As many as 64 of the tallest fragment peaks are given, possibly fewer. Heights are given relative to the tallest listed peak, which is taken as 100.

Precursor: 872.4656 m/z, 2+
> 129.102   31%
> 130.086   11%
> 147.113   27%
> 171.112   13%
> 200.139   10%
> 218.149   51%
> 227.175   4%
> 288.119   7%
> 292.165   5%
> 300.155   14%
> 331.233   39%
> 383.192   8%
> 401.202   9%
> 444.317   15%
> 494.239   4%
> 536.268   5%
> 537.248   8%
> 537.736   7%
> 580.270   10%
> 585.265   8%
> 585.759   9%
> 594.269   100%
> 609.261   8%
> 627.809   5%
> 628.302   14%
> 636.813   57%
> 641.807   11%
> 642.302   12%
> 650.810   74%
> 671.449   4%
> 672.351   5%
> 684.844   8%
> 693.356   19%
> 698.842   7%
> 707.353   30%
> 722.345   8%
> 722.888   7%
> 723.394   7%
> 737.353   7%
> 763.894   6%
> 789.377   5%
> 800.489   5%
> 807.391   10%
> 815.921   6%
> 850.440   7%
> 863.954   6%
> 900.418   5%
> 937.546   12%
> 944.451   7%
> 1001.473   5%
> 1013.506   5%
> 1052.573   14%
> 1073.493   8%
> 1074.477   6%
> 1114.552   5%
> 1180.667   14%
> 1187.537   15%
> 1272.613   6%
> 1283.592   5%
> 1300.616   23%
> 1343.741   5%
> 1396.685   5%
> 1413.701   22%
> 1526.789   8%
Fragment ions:
y1: 147.113
y2: 218.149
y3: 331.233
y4: 444.317
y6: 671.449
y7: 800.489
y8: 937.546
y9: 1052.573
y10: 1180.667
y11: 1343.741
y12++: 722.888
y14++: 815.921
b2: 171.112
b3: 300.155
b4: 401.202
b7: 807.391
b8: 944.451
b9: 1073.493
b9++: 537.248
b10: 1187.537
b10++: 594.269
b11: 1300.616
b11++: 650.810
b12: 1413.701
b12++: 707.353
b13: 1526.789
b13++: 763.894
y1-H2O: 129.102
y1-NH3: 130.086
y2-H2O: 200.139
b4-H2O: 383.192
b7-H2O: 789.377
b10-H2O++: 585.265
b10-NH3++: 585.759
b11-NH3: 1283.592
b11-H2O++: 641.807
b11-NH3++: 642.302
b12-NH3: 1396.685
b12-NH3++: 698.842
a11: 1272.613
p-NH3++: 863.954
int II: 227.175
int GET: 288.119
int YK: 292.165
int HENI: 494.239
y12++ M+1: 723.394
Possible sequences:
1) LGETYKDHENIIIAK	high
Formula: C78H126N20O25 | Precursor error: -2.1 ppm | Share of listed intensity explained: 79% | Bond coverage: 14 of 14 | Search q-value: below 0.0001 | From protein: Protein disulfide-isomerase (P4hb, P09103) | Location: 412-426 | Order not fixed by the main ion series: none

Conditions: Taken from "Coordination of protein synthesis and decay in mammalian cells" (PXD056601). The sample originates from Mus musculus. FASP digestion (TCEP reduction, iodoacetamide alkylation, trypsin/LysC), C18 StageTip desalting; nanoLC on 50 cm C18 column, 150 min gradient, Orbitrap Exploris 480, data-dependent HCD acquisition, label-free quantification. Protein cleavage by trypsin. Peptides were fragmented with HCD and the spectra were recorded on Orbitrap Exploris 480.